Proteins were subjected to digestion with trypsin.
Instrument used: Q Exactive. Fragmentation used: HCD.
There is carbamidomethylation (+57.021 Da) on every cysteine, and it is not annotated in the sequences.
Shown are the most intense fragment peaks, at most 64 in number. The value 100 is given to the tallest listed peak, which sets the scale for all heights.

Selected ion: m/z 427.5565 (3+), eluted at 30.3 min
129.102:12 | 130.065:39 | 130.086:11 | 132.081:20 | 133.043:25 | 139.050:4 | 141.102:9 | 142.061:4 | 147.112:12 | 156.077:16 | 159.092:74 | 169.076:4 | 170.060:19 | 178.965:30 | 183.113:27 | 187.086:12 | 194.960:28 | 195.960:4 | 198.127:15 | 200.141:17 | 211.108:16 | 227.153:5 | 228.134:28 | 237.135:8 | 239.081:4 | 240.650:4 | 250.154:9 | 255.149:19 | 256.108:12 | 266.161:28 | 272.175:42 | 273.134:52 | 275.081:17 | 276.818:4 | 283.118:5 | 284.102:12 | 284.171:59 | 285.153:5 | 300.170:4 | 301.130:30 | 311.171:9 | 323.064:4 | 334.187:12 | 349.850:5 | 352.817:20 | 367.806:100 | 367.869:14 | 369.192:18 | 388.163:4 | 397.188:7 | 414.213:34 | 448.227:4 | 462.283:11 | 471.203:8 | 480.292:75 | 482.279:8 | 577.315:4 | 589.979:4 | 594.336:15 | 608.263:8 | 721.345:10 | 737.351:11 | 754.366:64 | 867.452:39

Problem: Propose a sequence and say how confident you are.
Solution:
  INWICNPVHK | secure

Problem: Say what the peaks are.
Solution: 129.102 -> y1-18, 130.086 -> y1-17, 133.043 -> imm. C(cam), 147.112 -> y1, 159.092 -> imm. W, 200.141 -> a2, 211.108 -> b2-17, 228.134 -> b2, 240.650 -> y4(2+), 266.161 -> y2-18, 284.171 -> y2, 311.171 -> int NPV, 334.187 -> int PVH, 388.163 -> int ICN, 397.188 -> b3-17, 414.213 -> b3, 448.227 -> int NPVH, 462.283 -> y4-18, 471.203 -> int CNPV, 480.292 -> y4, 594.336 -> y5, 754.366 -> y6, 867.452 -> y7

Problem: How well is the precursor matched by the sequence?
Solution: The theoretical m/z is 427.5571, which gives an error of -1.5 ppm.